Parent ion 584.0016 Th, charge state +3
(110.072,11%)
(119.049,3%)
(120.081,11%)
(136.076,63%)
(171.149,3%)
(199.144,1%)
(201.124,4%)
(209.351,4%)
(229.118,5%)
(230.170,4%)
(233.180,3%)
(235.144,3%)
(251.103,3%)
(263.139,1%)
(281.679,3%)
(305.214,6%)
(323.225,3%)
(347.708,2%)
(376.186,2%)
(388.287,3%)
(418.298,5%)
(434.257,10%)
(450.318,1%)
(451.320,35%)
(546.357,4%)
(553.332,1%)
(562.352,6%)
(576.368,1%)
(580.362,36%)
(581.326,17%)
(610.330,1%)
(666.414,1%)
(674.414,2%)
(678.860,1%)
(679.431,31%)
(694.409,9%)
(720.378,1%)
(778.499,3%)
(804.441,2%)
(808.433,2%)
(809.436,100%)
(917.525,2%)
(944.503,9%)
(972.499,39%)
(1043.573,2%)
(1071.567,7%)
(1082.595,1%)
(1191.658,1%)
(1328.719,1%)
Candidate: (+304.21)-EFLDYVVEK(+304.21)
Estimated confidence: secure
Elemental formula: C70[13C]14H130N12[15N]4O23; Calculated mass: 1748.9846 Da; Cleavages seen: 8 of 8; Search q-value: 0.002; Protein match: Nardilysin (NRDC, A0A9F2QZ53); Residues: 880-888; Organism: Python bivittatus; Measured neutral mass: 1748.983 Da; Order not fixed by the main ion series: none
Fragment annotation: 451.32 (y1), 580.36 (y2), 679.43 (y3), 778.50 (y4), 434.26 (b1), 581.33 (b2), 694.41 (b3), 809.44 (b4), 972.50 (b5), 1071.57 (b6), 562.35 (y2-H2O), 281.68 (y2-H2O(2+)), 553.33 (a2), 666.41 (a3), 944.50 (a5), 1043.57 (a6), 171.15 (internal VV-CO), 199.14 (internal VV), 201.12 (internal LD-CO), 229.12 (internal LD), 235.14 (internal YV-CO), 263.14 (internal YV), 376.19 (internal FLD), 120.08 (imm(F)), 136.08 (imm(Y)), 305.21 (cleaved tag)

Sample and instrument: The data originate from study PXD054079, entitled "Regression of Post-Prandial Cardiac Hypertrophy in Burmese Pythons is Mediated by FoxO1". Sample origin: Python bivittatus. Sample details: material: heart ventricle tissue; mixed: pooled feeding timepoints (TMT multiplex). The enzyme used for digestion was trypsin. Data were collected on Q Exactive HF-X. Peaks come from MaxQuant's processed lists, in which most multiply charged fragments are given as 1+.